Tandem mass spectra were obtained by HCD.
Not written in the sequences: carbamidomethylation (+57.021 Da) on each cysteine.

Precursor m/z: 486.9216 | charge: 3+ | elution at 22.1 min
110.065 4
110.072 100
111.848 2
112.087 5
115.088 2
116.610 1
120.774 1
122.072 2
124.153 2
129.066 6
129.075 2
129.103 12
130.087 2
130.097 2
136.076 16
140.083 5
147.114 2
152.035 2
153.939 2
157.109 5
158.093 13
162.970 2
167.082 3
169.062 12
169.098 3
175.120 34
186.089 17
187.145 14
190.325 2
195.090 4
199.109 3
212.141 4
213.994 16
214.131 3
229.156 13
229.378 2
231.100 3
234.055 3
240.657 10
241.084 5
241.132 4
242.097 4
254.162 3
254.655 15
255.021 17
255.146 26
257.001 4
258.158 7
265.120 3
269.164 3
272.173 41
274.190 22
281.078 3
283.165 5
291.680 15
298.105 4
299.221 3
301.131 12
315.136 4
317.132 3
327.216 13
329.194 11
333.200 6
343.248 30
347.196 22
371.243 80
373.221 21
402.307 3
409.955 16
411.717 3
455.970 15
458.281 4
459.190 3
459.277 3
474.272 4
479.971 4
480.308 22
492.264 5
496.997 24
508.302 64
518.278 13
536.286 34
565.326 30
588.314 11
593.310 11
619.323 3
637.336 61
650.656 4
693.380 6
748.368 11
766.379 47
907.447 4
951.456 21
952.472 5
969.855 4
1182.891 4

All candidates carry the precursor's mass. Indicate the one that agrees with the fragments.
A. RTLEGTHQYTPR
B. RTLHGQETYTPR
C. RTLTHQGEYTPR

Pick B, RTLHGQETYTPR.

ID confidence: 99%
Annotation:
| m/z | ion |
|---|---|
| 110.07 | immonium H |
| 112.09 | immonium R-NH3 |
| 136.08 | immonium Y |
| 157.11 | y1-H2O |
| 158.09 | y1-NH3 |
| 175.12 | y1 |
| 186.09 | int GQ |
| 195.09 | int HG |
| 199.11 | int TP |
| 231.10 | int ET |
| 241.13 | b2-NH3 |
| 254.16 | y2-H2O |
| 254.66 | b4++ |
| 255.15 | y2-NH3 |
| 258.16 | b2 |
| 265.12 | int TY |
| 272.17 | y2 |
| 283.17 | b5++ |
| 343.25 | a3 |
| 347.20 | b6++ |
| 371.24 | b3 |
| 373.22 | y3 |
| 411.72 | b7++ |
| 480.31 | a4 |
| 508.30 | b4 |
| 518.28 | y4-H2O |
| 536.29 | y4 |
| 565.33 | b5 |
| 619.32 | y5-H2O |
| 637.34 | y5 |
| 693.38 | b6 |
| 748.37 | y6-H2O |
| 766.38 | y6 |
| 951.46 | y8 |